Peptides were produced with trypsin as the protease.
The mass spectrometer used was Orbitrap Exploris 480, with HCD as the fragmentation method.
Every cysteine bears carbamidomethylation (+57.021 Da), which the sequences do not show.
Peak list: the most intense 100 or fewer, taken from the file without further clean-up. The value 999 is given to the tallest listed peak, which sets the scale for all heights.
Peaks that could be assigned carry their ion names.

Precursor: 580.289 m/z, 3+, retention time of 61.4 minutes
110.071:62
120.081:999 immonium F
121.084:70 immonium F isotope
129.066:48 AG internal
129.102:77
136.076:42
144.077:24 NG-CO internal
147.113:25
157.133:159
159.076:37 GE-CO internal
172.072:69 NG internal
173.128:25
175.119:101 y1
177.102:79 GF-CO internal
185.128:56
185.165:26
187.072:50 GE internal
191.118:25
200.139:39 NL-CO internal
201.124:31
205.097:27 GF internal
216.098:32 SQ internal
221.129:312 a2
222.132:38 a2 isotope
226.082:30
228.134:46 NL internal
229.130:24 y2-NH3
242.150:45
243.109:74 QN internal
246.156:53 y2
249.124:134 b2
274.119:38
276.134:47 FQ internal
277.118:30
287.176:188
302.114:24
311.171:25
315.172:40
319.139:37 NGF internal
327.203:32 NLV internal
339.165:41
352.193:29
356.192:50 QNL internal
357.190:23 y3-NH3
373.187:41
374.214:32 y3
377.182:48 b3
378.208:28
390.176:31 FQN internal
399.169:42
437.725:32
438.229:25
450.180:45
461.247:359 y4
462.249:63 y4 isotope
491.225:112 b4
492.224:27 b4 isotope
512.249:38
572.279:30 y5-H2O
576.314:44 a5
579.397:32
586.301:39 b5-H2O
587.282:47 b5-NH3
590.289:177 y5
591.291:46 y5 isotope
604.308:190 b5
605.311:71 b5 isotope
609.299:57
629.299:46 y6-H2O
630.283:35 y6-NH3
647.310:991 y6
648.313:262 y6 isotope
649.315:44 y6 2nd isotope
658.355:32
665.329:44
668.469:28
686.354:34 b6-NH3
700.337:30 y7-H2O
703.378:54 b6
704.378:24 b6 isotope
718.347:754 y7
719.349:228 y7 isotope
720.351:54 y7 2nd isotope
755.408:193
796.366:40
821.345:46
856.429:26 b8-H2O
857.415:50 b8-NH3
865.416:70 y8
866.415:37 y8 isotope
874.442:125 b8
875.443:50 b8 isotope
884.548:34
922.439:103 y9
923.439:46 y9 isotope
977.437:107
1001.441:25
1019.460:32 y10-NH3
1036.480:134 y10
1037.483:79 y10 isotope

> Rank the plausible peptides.
TFQNLVNGFAGESQAR
How sure: confident
Next best: none close

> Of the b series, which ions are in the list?
b2, b3, b4, b5, b6 and b8.

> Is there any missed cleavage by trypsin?
The peptide contains none.

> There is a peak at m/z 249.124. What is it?
At m/z 249.124: b2, corresponding to the first 2 residues (TF), charge 1+.

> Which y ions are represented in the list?
y1, y2, y3, y4, y5, y6, y7, y8, y9 and y10.